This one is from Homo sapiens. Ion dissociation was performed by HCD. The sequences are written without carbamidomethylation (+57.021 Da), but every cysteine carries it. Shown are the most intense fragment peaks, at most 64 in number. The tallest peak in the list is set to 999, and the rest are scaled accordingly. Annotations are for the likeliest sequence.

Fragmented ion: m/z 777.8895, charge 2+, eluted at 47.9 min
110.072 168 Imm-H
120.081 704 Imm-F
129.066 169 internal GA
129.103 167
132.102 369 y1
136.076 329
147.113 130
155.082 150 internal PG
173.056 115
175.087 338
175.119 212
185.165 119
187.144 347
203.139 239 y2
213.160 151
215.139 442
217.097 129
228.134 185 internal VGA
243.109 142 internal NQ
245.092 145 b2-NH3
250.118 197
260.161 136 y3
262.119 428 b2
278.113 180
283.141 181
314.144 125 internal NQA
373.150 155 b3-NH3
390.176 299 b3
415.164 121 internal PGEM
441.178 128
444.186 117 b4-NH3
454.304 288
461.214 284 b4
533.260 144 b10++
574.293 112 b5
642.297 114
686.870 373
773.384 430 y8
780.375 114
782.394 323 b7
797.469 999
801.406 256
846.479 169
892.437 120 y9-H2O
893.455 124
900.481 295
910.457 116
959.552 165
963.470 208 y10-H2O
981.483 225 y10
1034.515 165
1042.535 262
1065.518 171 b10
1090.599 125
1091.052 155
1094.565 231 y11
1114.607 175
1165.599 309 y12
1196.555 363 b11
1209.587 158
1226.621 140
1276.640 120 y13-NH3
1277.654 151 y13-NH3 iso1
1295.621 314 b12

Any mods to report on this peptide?
No reportable modification.

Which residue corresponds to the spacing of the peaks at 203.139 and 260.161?
The peaks are 57.022 apart, matching glycine (G) with residue mass 57.021.

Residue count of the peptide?
15 residues in total.

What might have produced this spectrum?
FNQAIAHPGEMVGAL
Chance of being right: 99%

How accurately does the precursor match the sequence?
Calculated m/z: 777.8903; error: -1.0 ppm.

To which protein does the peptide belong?
DNA-directed RNA polymerase II subunit RPB1 (POLR2A, P24928), residues 1076 to 1090.

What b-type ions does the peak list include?
b2, b3, b4, b5, b7, b10, b11 and b12.